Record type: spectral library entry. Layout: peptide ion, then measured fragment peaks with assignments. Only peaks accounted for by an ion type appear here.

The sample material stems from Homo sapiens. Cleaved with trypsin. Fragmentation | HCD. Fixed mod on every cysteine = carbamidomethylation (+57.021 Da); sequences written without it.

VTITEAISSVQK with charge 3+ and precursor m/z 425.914
- 548.308	9999 <y(5)>
- 461.276	2252 <y(4)>
- 129.103	2195 <y(1)-18>
- 258.146	2153 <y(2)-17>
- 147.114	2088 <y(1)>
- 302.137	1681 <internal TEA>
- 275.174	1649 <y(2)>
- 374.242	1400 <y(3)>
- 201.125	1379 <b(2)>
- 130.087	1339 <y(1)-17>
- 597.328	1299 <b(6)-18>
- 661.396	1247 <y(6)>
- 257.163	1180 <y(2)-18>
- 173.130	1073 <a(2)>
- 296.200	856 <b(3)-18>
- 402.200	758 <internal SSVQ>
- 732.433	748 <y(7)>
- 544.303	608 <b(5)>
- 183.114	601 <b(2)-18>
Confidence in the match: 0.99

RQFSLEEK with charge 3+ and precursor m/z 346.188
- 285.169	9999 <b(2)>
- 120.082	9701 <immonium F>
- 387.189	7079 <y(3)-18>
- 432.238	5537 <b(3)>
- 518.286	4397 <y(4)>
- 519.275	3791 <b(4)>
- 258.147	3464 <y(2)-18>
- 404.243	3340 <a(3)>
- 276.157	3276 <y(2)>
- 147.114	2512 <y(1)>
- 605.317	2442 <y(5)>
- 405.200	2340 <y(3)>
- 501.260	2274 <b(4)-18>
- 129.103	2171 <y(1)-18>
- 257.174	1705 <a(2)>
- 130.087	1673 <y(1)-17>
- 173.130	1295 <internal SL-28>
- 491.276	1070 <a(4)>
- 243.136	1058 <internal LE>
- 215.140	1022 <internal LE-28>
- 268.142	823 <b(2)-17>
- 260.138	721 <b(4)^2+>
- 201.125	659 <internal SL>
- 415.212	657 <b(3)-17>
- 251.135	632 <b(4)-18^2+>
- 112.088	581 <immonium R-17>
- 259.646	579 <y(4)^2+>
- 259.093	486 <internal EE>
- 340.519	422 <p-18^3+ isotope>
- 241.083	414 <internal EE-18>
- 587.306	404 <y(5)-18>
- 340.184	399 <p-18^3+>
- 604.361	321 <a(5)>
- 330.169	293 <internal SLE>
- 372.179	287 <internal LEE>
- 632.359	287 <b(5)>
- 251.629	269 <b(4)-17^2+>
Confidence in the match: 0.99